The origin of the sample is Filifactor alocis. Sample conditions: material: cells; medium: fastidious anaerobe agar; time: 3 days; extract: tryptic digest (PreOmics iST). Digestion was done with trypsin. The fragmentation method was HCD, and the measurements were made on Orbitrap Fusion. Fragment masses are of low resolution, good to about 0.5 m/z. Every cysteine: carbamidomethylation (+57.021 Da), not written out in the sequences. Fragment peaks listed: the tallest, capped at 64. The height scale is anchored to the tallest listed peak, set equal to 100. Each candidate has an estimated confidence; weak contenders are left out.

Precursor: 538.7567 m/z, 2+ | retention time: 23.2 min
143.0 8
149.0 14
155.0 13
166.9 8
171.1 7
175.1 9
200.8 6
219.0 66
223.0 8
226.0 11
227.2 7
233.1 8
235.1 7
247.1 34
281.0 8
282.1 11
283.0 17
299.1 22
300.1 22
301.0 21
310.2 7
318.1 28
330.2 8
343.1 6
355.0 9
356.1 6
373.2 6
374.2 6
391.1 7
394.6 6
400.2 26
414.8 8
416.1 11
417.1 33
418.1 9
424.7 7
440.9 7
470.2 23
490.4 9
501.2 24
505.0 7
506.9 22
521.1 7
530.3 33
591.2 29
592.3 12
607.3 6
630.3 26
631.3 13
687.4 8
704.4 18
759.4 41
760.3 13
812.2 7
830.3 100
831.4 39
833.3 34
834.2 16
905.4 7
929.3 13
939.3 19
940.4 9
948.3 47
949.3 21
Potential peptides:
#1 M(ox)VAEETPAGR, probability 0.99
Mass error: +1.9 ppm
Cleavages seen: 7 of 9
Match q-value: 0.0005
From protein: Oxidoreductase, short chain dehydrogenase/reductase family protein (HMPREF0389_01112, D6GQY4)
Protein's organism: Filifactor alocis
Order not fixed by the main ion series: P7-G9
What each peak is:
175.1 → y1
219.0 → a2
247.1 → b2
318.1 → b3
400.2 → y4
501.2 → y5
630.3 → y6
631.3 → y6 isotope
759.4 → y7
760.3 → y7 isotope
830.3 → y8
831.4 → y8 isotope
929.3 → y9